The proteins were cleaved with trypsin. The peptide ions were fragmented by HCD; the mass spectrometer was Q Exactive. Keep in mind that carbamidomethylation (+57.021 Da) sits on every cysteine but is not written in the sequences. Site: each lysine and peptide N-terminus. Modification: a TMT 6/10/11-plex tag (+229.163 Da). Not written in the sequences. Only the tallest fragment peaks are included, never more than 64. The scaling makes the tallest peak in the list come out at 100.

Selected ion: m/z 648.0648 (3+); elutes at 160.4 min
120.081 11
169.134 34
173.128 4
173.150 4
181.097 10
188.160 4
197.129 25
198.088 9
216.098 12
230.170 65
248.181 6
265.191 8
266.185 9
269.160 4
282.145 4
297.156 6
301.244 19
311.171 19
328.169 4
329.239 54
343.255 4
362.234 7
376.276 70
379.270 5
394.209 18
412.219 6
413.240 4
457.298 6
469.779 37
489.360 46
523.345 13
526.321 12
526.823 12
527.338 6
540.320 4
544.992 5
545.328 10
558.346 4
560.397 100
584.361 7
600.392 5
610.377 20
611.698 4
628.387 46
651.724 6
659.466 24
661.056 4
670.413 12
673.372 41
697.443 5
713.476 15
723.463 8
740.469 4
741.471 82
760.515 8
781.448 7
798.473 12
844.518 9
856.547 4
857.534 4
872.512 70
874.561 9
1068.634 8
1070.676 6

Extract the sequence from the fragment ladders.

The precursor ion (m/z 648.0648, charge 3+) has a neutral mass of 1941.173 Da.

y series, read from the C-terminus, starting from water plus a proton (19.018):
y1 376.276: +357.258 = K(+229.16)
y2 489.360: +113.084 = L/I
y3 560.397: +71.037 = A
y4 659.466: +99.069 = V
y5 760.515: +101.049 = T
y6 874.561: +114.046 = N
y8 1070.676: +196.115 = a gap, perhaps P + V
Last y ion to MH+: 871.50 = a gap (residues unknown)

b ions, from the N-terminus, starting at a proton (1.007):
b1 329.239: +328.232 = V with the terminal +229.16
b3 527.338: +198.099 = a gap, perhaps P + T
b4 628.387: +101.049 = T
b5 741.471: +113.084 = L/I
b6 872.512: +131.041 = M
b8 1068.634: +196.122 = a gap, perhaps P + V

Together the steps give V{198.099}TLM{196.122}NTVALK, with each open stretch written as its mass. Any L could be I.

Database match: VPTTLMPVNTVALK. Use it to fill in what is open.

The gap of 198.099 is PT, calculated 198.100.
The gap of 196.122 is PV, calculated 196.121.
Calculated mass 1941.174 Da; observed 1941.173 Da.

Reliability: 0.99
Annotated peaks: internal PV-CO at 169.134, internal PV at 197.129, internal NT-H2O at 198.088, internal NT at 216.098, intact tag at 230.170, a1 at 301.244, internal PVN at 311.171, internal MPV at 328.169, b1 at 329.239, y1 at 376.276, internal PVNT at 412.219, internal PTTL at 413.240, y2 at 489.360, b3 at 527.338, y3 at 560.397, a4 at 600.392, b4-H2O at 610.377, b4 at 628.387, y4 at 659.466, a5 at 713.476, b5-H2O at 723.463, b5 at 741.471, y5 at 760.515, y13-H2O^2+ at 798.473, a6 at 844.518, y6-H2O at 856.547, y6-NH3 at 857.534, b6 at 872.512, y6 at 874.561, b8 at 1068.634, y8 at 1070.676